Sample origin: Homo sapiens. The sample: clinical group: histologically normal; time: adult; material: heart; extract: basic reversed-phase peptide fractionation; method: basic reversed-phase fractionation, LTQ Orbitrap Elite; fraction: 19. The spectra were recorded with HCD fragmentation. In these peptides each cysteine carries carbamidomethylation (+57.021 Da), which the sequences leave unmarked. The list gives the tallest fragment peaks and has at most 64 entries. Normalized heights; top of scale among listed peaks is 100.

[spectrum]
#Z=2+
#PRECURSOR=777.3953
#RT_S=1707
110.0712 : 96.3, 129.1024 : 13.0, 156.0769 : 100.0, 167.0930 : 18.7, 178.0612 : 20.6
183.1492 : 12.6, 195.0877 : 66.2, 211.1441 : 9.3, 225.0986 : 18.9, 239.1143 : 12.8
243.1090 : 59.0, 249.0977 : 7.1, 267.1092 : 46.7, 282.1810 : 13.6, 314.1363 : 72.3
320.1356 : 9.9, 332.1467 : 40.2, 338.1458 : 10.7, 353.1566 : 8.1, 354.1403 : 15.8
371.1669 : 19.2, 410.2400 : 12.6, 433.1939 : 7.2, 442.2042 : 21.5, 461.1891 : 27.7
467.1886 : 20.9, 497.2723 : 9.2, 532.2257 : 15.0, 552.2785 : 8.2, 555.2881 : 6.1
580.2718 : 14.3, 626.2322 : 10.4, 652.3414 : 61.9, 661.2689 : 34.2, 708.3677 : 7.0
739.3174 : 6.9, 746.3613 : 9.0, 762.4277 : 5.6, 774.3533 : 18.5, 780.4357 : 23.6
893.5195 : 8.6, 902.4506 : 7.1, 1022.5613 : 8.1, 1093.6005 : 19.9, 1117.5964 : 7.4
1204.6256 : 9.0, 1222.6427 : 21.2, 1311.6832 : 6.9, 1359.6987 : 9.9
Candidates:
#1 GHHEAEIKPLAQSH: 99%
Modifications: none
Intensity explained: 92%
From protein: Myoglobin (MB, P02144)
Location: 81-94
Neutral mass: 1552.776 Da
Interpreted peaks: imm H 110.0712; y1 156.0769; a2 167.0930; internal PL-28 183.1492; b2 195.0877; internal PL 211.1441; y2-18 225.0986; internal HE-28 239.1143; y2 243.1090; internal HE-18 249.0977; internal HE 267.1092; internal PLA 282.1810; b3-18 314.1363; internal HEA-18 320.1356; b3 332.1467; internal HEA 338.1458; y3-18 353.1566; y3-17 354.1403; y3 371.1669; internal PLAQ 410.2400; a4 433.1939; y4 442.2042; b4 461.1891; internal HEAE 467.1886; internal PLAQS 497.2723; b5 532.2257; y5 555.2881; y6 652.3414; b6 661.2689; a7 746.3613; y7-18 762.4277; b7 774.3533; y7 780.4357; y8 893.5195; b8 902.4506; y9 1022.5613; y10 1093.6005; y11-18 1204.6256; y11 1222.6427; b12 1311.6832; y12 1359.6987